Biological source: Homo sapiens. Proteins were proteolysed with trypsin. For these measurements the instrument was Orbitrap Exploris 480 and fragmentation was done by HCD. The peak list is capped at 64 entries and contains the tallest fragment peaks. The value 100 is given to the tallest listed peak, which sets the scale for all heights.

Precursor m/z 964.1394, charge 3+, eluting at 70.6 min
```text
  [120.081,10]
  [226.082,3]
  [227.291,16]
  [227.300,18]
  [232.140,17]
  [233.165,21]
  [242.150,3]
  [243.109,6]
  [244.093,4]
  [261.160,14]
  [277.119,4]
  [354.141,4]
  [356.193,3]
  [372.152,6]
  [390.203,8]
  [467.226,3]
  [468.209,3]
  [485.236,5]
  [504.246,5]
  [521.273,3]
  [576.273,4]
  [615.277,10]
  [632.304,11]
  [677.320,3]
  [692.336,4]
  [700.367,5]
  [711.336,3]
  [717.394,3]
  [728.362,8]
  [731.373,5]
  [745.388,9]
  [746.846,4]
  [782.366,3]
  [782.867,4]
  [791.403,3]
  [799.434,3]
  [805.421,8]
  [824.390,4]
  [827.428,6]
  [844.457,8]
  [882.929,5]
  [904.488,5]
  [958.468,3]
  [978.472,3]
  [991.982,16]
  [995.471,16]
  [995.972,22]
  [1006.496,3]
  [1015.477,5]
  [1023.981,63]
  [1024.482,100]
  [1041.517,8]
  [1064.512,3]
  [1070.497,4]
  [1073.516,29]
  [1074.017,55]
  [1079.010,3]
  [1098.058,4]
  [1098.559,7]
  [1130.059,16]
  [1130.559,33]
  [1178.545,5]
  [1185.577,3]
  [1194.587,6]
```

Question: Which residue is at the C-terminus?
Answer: Arginine (R).

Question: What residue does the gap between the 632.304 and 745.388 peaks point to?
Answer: The match is leucine or isoleucine (L/I): gap 113.084, residue mass 113.084.

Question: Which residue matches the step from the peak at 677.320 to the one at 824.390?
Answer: The gap equals 147.070 and corresponds to phenylalanine (F), which has a residue mass of 147.068.

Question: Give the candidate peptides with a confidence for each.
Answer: LFENQLVGPESIAHIGDVM[+15.9949]FTGTADGR (firm)

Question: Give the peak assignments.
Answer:
232.14	y(2)
576.27	y(6)
677.32	y(7)
824.39	y(8)
1070.50	y(10)
746.85	y(14)++
782.37	y(15)++
995.47	y(19)++
1023.98	y(20)++
1073.52	y(21)++
1130.06	y(22)++
261.16	b(2)
390.20	b(3)
504.25	b(4)
632.30	b(5)
745.39	b(6)
844.46	b(7)
1006.50	y(10)-CH4SO
1178.55	y(12)-CH4SO
991.98	y(20)-CH4SO++
1015.48	y(20)-NH3++
1041.52	y(21)-CH4SO++
1064.51	y(21)-H2O++
1098.06	y(22)-CH4SO++
1185.58	y(23)-NH3++
615.28	b(5)-NH3
728.36	b(6)-NH3
827.43	b(7)-NH3
233.17	a(2)
717.39	a(6)
958.47	precursor-NH3+++
226.08	int. EN-H2O
242.15	int. QL
243.11	int. NQ
244.09	int. EN
277.12	int. FE
354.14	int. ENQ-H2O
356.19	int. NQL
372.15	int. ENQ
485.24	int. ENQL
120.08	imm. F
782.87	y(15)++ 13C
995.97	y(19)++ 13C
1024.48	y(20)++ 13C
1074.02	y(21)++ 13C
1098.56	y(22)-CH4SO++ 13C
1130.56	y(22)++ 13C

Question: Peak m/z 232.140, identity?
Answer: The ion y(2) gives the peak at m/z 232.140; it corresponds to the last 2 residues (GR), charge 1+.